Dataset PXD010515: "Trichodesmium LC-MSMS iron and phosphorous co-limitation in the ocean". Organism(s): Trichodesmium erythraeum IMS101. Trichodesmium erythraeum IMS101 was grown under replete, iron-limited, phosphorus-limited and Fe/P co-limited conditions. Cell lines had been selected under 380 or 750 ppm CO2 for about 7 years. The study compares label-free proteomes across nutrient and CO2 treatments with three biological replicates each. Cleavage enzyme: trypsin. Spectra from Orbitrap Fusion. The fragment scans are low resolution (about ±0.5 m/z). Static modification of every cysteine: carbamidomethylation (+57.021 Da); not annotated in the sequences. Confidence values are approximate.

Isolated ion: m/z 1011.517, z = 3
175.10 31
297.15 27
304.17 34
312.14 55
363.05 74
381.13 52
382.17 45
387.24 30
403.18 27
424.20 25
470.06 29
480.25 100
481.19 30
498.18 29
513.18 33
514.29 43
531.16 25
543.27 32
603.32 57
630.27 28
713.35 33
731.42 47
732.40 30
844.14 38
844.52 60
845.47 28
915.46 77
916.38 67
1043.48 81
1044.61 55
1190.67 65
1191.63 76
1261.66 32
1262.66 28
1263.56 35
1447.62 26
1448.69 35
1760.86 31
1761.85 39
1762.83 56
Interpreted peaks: 175.10 -> y_1; 304.17 -> y_2; 403.18 -> y_3; 603.32 -> y_5; 731.42 -> y_6; 844.52 -> y_7; 915.46 -> y_8; 1043.48 -> y_9; 1190.67 -> y_10; 1261.66 -> y_11; 1447.62 -> y_12; 1760.86 -> y_15; 312.14 -> b_3-NH3; 498.18 -> b_5-NH3 or y_4-H2O; 713.35 -> b_7-NH3 or y_6-H2O; 845.47 -> y_7 iso1; 1044.61 -> y_9 iso1; 1262.66 -> y_11 iso1; 1761.85 -> y_15 iso1
Ranking:
  QVTSVSQLSDVQPTDWAFQALQSLVER, good
Molecular formula: C133H210N36O45 | Calculated monoisotopic mass: 3031.5251 Da | Bond coverage: 12 of 26 | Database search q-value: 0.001 | Neutral mass: 3031.529 Da | Order not shown by the fragments: Q1-Q12, P13-D15, S23-L24